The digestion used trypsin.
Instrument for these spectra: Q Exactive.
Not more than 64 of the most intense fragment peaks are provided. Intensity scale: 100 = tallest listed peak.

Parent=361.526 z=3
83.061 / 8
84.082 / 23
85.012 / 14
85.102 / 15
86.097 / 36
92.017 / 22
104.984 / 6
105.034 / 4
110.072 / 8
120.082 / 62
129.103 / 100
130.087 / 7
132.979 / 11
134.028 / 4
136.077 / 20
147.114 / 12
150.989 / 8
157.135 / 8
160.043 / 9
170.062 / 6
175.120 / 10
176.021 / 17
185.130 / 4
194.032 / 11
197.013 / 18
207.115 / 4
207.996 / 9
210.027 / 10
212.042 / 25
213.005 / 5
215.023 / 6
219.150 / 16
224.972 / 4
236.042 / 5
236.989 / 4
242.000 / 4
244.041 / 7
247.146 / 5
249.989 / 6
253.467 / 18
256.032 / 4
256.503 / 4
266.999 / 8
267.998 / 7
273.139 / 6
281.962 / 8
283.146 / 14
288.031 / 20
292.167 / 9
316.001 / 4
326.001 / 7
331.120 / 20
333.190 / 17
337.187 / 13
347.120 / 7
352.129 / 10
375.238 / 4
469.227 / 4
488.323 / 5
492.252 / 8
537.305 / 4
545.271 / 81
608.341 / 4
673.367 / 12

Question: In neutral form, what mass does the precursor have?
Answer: 1081.556 Da, i.e. (m/z − 1.00728) × 3.

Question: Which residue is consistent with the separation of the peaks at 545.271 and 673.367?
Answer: The match is lysine (K): gap 128.096, residue mass 128.095.

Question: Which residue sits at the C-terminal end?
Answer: R = arginine.

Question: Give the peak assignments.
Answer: [(84.082, "K-NH3 immonium"), (120.082, "F immonium"), (136.077, "Y immonium"), (175.120, "y1"), (219.150, "a2"), (247.146, "b2"), (273.139, "y5^2"), (333.190, "y3"), (337.187, "y6^2"), (492.252, "y8^2"), (545.271, "y5"), (673.367, "y6")]

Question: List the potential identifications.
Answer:
- VFYKPDASR [0.99]

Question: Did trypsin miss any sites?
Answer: It has none.

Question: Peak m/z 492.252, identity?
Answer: m/z 492.252 is due to y8^2, that is, the last 8 residues (FYKPDASR), charge 2+.

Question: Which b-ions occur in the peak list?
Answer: b2.